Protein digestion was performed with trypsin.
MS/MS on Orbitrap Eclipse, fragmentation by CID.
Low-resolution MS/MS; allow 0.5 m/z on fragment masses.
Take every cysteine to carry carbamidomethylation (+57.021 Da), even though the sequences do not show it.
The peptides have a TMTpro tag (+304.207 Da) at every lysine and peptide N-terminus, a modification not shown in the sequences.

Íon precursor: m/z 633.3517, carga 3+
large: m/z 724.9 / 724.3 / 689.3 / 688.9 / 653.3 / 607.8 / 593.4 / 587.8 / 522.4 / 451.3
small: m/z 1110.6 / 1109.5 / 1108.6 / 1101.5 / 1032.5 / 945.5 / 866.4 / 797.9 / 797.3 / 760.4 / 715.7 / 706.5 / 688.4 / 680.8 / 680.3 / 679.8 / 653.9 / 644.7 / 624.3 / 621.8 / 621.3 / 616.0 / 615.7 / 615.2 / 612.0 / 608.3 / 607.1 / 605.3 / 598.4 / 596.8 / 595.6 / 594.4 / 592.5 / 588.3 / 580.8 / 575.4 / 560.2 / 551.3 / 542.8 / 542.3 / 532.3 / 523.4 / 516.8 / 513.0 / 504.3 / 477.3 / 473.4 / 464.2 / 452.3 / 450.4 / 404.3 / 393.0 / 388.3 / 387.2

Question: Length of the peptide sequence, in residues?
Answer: Number of residues: 12.

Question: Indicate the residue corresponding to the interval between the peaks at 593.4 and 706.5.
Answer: With a residue mass of 113.1, leucine or isoleucine (L/I) matches the gap of 113.1.

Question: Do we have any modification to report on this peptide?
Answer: No modifications to list.

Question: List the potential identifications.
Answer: VQNNGQSCIAAK (very high, 99%)

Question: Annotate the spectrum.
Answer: b1 (404.3), y1 (451.3), y1 13C (452.3), b6^2 (473.4), y6^2 (477.3), b7^2 (516.8), y2 (522.4), y2 13C (523.4), y3-H2O (575.4), b8-H2O^2 (587.8), y3 (593.4), y3 13C (594.4), b8^2 (596.8), b9^2 (653.3), b10^2 (688.9), y4 (706.5), b11^2 (724.3), b4 (760.4), y5 (866.4), b6 (945.5), b7 (1032.5)

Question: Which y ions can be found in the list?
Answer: y1, y2, y3, y4, y5 and y6.